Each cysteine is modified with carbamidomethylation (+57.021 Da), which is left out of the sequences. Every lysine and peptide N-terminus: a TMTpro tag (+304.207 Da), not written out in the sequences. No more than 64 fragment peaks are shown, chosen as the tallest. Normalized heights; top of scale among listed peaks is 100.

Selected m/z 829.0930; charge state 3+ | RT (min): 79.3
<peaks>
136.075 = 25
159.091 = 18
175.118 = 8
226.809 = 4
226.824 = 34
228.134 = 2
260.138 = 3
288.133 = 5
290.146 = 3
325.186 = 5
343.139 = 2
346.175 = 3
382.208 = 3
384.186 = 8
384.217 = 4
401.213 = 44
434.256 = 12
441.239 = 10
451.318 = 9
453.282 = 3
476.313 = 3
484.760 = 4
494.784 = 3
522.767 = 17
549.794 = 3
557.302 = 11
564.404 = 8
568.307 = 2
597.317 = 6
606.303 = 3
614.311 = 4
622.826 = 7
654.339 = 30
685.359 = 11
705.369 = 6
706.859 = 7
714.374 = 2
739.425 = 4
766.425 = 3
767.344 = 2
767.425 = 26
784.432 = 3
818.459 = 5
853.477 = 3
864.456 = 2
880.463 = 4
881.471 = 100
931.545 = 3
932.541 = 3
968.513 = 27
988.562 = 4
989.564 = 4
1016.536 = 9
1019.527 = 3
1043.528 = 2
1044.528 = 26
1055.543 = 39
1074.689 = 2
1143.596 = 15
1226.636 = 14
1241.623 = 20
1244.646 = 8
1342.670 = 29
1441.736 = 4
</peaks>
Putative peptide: EYGLNYVTWSSPVQGVPER
Conf.: very strong, 99%
Calculated monoisotopic mass: 2484.2610 Da
Error: -1.5 ppm
Matched intensity: 77%
Cleavages seen: 16 of 18
Protein match: GMP synthase [glutamine-hydrolyzing] (guaA, Q6MLD2)
Protein positions: 101-119
Observed mass: 2484.257 Da
Labelled peaks: Y immonium (136.075); W immonium (159.091); y1 (175.118); int. LN (228.134); int. TW-CO (260.138); int. TW (288.133); int. PVQ (325.186); int. PVQG (382.208); y3-NH3 (384.186); y3 (401.213); b1 (434.256); y8++ (441.239); y9++ (484.760); y5 (557.302); b2 (597.317); b3 (654.339); y6 (685.359); a4 (739.425); y7-H2O (766.425); b4 (767.425); y7 (784.432); a5 (853.477); b5 (881.471); y9 (968.513); a6 (1016.536); b6 (1044.528); y10 (1055.543); b7 (1143.596); b8-H2O (1226.636); y11 (1241.623); b8 (1244.646); y12 (1342.670); y13 (1441.736)
Probable co-eluting peptide: EGDVLLGISTSGNSANVIK (3+, m/z 828.14): y1 (451.318); y2 (564.404); b3 (606.303); b4 (705.369); b5 (818.459); b6 (931.545); b7 (988.562)

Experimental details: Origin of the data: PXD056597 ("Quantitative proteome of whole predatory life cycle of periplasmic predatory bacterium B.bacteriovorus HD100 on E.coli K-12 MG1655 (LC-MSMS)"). Sample origin: Bdellovibrio bacteriovorus HD100. Conditions of this sample: strain: HD100 and K-12 MG1655; material: cell pellet; genotype: wild type; medium: Ca/HEPES buffer. Protein digestion was performed with trypsin. Acquisition instrument: Orbitrap Fusion Lumos.